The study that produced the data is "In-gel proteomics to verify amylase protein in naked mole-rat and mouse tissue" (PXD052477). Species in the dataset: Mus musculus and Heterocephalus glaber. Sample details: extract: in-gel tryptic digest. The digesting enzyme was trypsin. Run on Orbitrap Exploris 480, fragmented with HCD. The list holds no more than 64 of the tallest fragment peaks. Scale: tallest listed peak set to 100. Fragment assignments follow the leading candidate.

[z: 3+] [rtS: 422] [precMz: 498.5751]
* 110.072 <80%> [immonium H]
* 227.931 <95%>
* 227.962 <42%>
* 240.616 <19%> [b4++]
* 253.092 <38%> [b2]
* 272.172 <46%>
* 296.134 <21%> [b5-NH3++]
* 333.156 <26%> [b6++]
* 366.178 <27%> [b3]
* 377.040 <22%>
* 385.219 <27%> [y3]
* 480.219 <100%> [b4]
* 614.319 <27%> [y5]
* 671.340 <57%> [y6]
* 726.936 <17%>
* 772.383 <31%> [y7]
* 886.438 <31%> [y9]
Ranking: {"HDLNQGGTGTQHTK": "very high, 99%"}
Monoisotopic mass: 1492.7019 Da; Precursor error: +1.1 ppm; Share of listed intensity explained: 68%; Cleavages seen: 9 of 13; Order taken from the database: H1-D2, T10-Q11, H12-K14